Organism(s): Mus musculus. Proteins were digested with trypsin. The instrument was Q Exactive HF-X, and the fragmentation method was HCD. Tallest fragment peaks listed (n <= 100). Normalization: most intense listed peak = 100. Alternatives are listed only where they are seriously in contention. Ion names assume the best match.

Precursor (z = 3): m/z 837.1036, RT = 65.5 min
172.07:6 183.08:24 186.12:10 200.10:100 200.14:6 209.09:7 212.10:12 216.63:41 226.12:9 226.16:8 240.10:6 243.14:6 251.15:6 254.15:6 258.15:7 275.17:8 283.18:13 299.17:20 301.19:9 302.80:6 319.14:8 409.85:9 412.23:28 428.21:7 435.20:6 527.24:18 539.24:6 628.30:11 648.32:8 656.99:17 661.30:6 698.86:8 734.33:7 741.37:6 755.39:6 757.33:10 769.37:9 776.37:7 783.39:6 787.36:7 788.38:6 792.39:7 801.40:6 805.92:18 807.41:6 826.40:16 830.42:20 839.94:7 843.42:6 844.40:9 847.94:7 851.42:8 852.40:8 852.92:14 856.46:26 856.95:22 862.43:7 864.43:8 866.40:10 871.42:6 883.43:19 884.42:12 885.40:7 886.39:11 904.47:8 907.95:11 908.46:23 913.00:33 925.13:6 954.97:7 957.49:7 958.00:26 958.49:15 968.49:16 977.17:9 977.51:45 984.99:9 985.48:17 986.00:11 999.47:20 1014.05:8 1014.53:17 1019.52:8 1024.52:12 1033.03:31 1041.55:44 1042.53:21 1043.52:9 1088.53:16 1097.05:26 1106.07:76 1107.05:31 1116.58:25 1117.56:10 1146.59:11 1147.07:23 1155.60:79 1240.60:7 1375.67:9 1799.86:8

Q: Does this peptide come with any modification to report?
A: No reportable modification.

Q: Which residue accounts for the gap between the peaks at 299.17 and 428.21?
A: The gap comes to 129.04. The residue that fits is glutamate (E), residue mass 129.04.

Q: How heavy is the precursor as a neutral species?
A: Take the m/z, subtract 1.00728, multiply what remains by 3, and you get 2508.289 Da.

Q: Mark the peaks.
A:
275.17 → y2+ +QK
412.23 → y3+ +H
628.30 → y5+ +TD
757.33 → y6+ +E
886.39 → y7+ +E
999.47 → y8+ +L
1240.60 → y10+ +LQ
698.86 → y11++ +R
755.39 → y12++ +L
805.92 → y13++ +T
856.46 → y14++ +T
913.00 → y15++ +L
977.51 → y16++ +E
1041.55 → y17++ +Q
1106.07 → y18++ +E
1155.60 → y19++ +V
200.10 → b2+ +AQ
299.17 → b3+ +V
428.21 → b4+ +E
258.15 → y2-NH3+
847.94 → y14-NH3++
904.47 → y15-NH3++
968.49 → y16-H2O++
1033.03 → y17-NH3++
1097.05 → y18-H2O++
1146.59 → y19-H2O++
1147.07 → y19-NH3++
183.08 → b2-NH3+
539.24 → b5-NH3+

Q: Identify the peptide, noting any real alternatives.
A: AQVEQELTTLRLQLEETDHQK
Match probability: 99%